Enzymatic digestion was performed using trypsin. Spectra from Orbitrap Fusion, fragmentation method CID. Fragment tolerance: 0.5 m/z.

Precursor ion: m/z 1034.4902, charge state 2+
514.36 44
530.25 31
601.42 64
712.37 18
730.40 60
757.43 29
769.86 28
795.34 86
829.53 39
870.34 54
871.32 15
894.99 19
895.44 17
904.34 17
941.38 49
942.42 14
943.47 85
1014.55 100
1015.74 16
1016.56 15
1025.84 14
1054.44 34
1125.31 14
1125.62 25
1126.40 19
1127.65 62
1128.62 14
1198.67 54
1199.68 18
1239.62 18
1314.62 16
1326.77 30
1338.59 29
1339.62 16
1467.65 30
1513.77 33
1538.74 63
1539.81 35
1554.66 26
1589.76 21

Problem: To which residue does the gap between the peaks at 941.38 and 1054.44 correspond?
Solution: Peak-to-peak difference 113.06; matches leucine or isoleucine (L/I), residue mass 113.08.

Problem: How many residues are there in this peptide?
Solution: Peptide length = 20 residues.

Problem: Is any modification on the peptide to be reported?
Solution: The answer is no.

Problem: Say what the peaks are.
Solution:
  514.36 y4
  530.25 b5
  601.42 y5
  712.37 y6-H2O or y14-H2O 2+
  730.40 y6
  769.86 y15 2+
  829.53 y7
  870.34 b9
  871.32 b9 isotope
  941.38 b10
  942.42 b10 isotope
  943.47 y8
  1014.55 y9
  1015.74 y9 isotope
  1025.84 prec-H2O 2+
  1054.44 b11
  1125.62 b12
  1127.65 y10
  1128.62 y10 isotope
  1198.67 y11
  1199.68 y11 isotope
  1239.62 b13
  1326.77 y13
  1338.59 b14
  1339.62 b14 isotope
  1467.65 b15
  1538.74 y15
  1539.81 y15 isotope
  1554.66 b16

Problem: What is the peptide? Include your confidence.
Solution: VADEDPDGAALANVESPLER
Confidence: confident, 99%
Not ruled out: none found

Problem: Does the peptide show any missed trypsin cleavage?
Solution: Missed cleavages: none.

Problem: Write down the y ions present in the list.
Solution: y4, y5, y6, y7, y8, y9, y10, y11, y13 and y15.

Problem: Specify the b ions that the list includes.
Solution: b5, b9, b10, b11, b12, b13, b14, b15 and b16.